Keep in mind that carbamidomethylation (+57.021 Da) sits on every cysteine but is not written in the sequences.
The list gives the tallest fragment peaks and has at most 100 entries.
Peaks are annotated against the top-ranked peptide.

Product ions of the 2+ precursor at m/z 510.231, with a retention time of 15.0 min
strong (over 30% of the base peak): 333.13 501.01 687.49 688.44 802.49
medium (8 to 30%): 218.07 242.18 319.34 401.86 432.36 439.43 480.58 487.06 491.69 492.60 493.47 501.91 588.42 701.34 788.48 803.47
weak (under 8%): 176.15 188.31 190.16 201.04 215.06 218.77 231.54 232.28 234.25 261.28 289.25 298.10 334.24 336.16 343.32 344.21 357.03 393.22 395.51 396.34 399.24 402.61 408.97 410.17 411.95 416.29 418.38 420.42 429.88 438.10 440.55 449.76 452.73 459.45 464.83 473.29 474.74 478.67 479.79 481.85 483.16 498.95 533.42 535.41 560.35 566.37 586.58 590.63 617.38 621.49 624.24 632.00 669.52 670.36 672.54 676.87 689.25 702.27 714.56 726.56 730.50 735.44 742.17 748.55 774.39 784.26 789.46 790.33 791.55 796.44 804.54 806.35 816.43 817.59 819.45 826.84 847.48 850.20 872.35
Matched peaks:
  190.16 a2
  218.07 b2
  232.28 y2
  319.34 y3
  333.13 b3
  401.86 y8++
  432.36 y4
  487.06 b5
  501.01 precursor-H2O++
  533.42 y5
  588.42 b6
  669.52 y7-H2O
  687.49 y7
  688.44 y7 13C
  701.34 b7
  702.27 b7 13C
  788.48 b8
  789.46 b8 13C
  802.49 y8
  803.47 y8 13C
ID: GCDPGTLSGR, 0.99
Modified residues: only the fixed ones
Molecular formula: C39H66N14O16S
Stretches of unproven order: G1-C2, P4-G5, G9-R10

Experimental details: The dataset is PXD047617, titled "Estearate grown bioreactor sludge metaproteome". Proteins separated by SDS-PAGE (NuPAGE Bis-Tris), 12 gel fractions per sample, in-gel trypsin digestion; nanoLC (Ultimate 3000) coupled to LTQ-Orbitrap MS/MS. Recorded for this sample: organism: bioreactor sludge metagenome; material: anaerobic bioreactor sludge; extract: SDS-PAGE gel fraction, trypsin digest; method: nanoLC-MS/MS, LTQ-Orbitrap. The peptides result from digestion with trypsin. Ion dissociation was performed by CID. Expect fragment mass errors of up to 0.5 m/z.